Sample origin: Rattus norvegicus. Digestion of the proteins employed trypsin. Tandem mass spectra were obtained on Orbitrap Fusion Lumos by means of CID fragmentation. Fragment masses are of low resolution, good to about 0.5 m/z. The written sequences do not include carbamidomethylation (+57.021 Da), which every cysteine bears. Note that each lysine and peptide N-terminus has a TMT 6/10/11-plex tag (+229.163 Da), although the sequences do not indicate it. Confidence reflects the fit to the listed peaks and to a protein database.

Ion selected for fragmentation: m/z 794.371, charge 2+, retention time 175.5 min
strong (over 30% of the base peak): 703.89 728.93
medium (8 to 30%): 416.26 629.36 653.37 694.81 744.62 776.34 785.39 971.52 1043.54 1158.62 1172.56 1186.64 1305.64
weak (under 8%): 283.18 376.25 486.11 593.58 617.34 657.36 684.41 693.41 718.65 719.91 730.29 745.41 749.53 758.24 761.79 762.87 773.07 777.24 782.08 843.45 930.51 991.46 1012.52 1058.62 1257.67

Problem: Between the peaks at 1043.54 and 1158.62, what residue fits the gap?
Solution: The gap amounts to 115.08; the matching residue is aspartate (D) at residue mass 115.03.

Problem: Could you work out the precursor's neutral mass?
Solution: With 1.00728 as the proton mass, (m/z − 1.00728) × 2 = 1586.727 Da.

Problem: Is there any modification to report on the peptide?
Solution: No, there is none to report.

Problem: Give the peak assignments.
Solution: [(283.18, "y2"), (1172.56, "y11"), (416.26, "b2"), (657.36, "b5"), (930.51, "b8"), (1043.54, "b9"), (1158.62, "b10"), (1305.64, "b11"), (629.36, "a5"), (785.39, "precursor-H2O 2+")]

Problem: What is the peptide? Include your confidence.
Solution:
1) GEPGSSGELDFTY | 99%

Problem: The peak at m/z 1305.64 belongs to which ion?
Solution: The peak at m/z 1305.64 is the ion b11, which here means the first 11 residues (GEPGSSGELDF), charge 1+.

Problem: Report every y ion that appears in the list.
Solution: y2 and y11.